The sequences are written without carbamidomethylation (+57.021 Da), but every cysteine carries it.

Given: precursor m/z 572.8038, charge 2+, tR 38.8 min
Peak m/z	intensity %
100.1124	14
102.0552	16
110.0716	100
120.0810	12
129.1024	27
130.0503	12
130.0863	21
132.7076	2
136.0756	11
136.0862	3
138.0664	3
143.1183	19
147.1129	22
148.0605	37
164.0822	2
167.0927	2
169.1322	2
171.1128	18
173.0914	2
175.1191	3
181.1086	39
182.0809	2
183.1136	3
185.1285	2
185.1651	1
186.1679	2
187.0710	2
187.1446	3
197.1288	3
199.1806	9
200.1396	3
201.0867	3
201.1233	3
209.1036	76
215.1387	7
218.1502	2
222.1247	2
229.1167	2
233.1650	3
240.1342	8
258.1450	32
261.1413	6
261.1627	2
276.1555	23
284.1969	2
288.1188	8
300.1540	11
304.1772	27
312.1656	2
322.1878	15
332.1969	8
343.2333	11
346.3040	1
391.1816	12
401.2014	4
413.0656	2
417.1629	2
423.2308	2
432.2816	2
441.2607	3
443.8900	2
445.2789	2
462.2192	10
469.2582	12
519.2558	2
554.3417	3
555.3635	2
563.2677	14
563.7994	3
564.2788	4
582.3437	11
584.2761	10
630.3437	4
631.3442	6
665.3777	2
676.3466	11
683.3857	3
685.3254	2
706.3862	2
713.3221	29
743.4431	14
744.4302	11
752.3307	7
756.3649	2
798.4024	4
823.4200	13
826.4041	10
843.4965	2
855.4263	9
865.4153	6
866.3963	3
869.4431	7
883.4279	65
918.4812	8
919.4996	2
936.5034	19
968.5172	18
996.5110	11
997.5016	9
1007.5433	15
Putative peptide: HALFLTADEK
Chance of being right: 99%
Monoisotopic mass: 1143.5924 Da; Precursor mass error: +0.5 ppm; Intensity explained: 56%; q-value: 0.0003
Fragment matches:
imm. E: 102.06
imm. H: 110.07
imm. F: 120.08
y1-H2O: 129.10
y1-NH3: 130.09
y1: 147.11
internal TA: 173.09
a2: 181.11
internal AL: 185.13
internal AD: 187.07
internal LT-CO: 187.14
internal LT-H2O: 197.13
b2: 209.10
internal LT: 215.14
y2-H2O: 258.15
y2: 276.16
internal TAD: 288.12
b3-H2O: 304.18
b3: 322.19
internal ALF: 332.20
y3: 391.18
internal LTAD: 401.20
internal TADE: 417.16
a4: 441.26
internal ALFL: 445.28
y4: 462.22
b4: 469.26
a5: 554.34
y5: 563.27
p-H2O++: 563.80
b5: 582.34
b6-H2O: 665.38
y6: 676.35
b6: 683.39
y7: 823.42
y8: 936.50
y9: 1007.54

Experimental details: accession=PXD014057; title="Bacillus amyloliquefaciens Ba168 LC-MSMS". The biological material was derived from Bacillus amyloliquefaciens. Experimental condition: strain: Ba168 (CGMCC 6462); material: culture supernatant proteins; medium: inorganic nitrogen medium (glucose, ammonium sulfate); time: 72 h; extract: ammonium sulfate precipitate, tryptic digest. Digestion protease: trypsin. Instrument used: Q Exactive.